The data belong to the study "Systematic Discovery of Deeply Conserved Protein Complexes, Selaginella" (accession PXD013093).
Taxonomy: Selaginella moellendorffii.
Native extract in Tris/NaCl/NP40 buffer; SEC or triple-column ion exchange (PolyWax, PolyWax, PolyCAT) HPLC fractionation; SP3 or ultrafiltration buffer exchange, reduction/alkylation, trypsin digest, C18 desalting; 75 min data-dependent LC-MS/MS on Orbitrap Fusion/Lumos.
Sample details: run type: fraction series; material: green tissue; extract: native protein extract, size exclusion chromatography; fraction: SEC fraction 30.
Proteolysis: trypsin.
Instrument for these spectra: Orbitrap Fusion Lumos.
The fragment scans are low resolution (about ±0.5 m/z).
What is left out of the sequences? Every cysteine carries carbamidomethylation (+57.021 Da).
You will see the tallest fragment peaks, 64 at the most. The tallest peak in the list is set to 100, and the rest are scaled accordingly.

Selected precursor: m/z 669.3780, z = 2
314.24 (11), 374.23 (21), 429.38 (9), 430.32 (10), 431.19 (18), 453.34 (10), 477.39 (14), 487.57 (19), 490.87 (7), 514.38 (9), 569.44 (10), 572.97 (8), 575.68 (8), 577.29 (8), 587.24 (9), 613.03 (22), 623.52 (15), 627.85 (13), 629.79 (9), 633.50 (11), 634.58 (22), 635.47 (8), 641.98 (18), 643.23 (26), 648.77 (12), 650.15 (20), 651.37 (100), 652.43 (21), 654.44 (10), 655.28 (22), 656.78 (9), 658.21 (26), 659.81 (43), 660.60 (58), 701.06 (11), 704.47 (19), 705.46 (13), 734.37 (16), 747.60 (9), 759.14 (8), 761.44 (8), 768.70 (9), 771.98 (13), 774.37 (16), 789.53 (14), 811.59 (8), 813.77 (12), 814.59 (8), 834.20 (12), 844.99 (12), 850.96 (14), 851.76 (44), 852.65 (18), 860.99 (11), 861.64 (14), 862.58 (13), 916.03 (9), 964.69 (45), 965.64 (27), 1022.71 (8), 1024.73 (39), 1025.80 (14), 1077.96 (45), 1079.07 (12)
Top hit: [Acetyl]-ASIYNLFIINK
Probability correct: 99%
Modifications: acetylation on the N-terminus
Mass error: +1.8 ppm
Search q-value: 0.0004
Assigned peaks: y4 (487.57); y5 (634.58); y6 (747.60); y7 (861.64); y8 (1024.73); y10++ (613.03); b3 (314.24); b4 (477.39); b6 (704.47); b7 (851.76); b8 (964.69); b9 (1077.96); parent-H2O++ (660.60); y5 13C (635.47); b7 13C (852.65); b8 13C (965.64); y8 13C (1025.80); b9 13C (1079.07)